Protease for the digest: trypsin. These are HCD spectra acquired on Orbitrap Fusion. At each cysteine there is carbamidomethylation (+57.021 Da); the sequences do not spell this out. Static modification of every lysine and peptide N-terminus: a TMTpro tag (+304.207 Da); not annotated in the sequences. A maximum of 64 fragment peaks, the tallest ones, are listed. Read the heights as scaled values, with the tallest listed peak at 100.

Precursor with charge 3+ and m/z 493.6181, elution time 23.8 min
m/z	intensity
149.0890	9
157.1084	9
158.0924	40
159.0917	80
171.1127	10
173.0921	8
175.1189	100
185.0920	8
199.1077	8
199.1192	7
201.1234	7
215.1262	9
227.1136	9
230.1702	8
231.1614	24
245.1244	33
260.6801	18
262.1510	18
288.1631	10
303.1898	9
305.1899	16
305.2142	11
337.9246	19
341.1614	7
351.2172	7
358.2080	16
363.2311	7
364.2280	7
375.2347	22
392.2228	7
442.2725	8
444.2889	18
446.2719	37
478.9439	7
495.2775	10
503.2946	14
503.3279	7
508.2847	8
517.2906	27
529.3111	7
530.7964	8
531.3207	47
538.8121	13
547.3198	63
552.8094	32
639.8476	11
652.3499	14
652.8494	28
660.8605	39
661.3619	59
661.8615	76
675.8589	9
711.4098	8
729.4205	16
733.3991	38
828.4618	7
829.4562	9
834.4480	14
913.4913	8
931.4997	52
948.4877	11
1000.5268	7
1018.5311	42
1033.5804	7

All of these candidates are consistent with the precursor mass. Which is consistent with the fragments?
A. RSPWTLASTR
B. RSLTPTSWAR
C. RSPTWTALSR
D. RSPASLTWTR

The peptide is RSPTWTALSR (C).

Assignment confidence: 0.99
Fragment annotation: 157.11 = y1-18, 158.09 = y1-17, 159.09 = W immonium, 171.11 = internal PT-28, 173.09 = internal TA, 175.12 = y1, 185.09 = internal SP, 199.11 = internal PT, 201.12 = internal LS, 215.13 = y4-17^2, 231.16 = b1^2, 245.12 = y2-17, 262.15 = y2, 305.21 = tag ion, 358.21 = y3-17, 375.23 = y3, 446.27 = y4, 508.28 = b6-18^2, 517.29 = b6^2, 529.31 = y5-18, 531.32 = b2-17, 547.32 = y5, 552.81 = b7^2, 729.42 = b4-17, 733.40 = y6, 834.45 = y7, 913.49 = y8-18, 931.50 = y8, 1000.53 = y9-18, 1018.53 = y9, 1033.58 = b6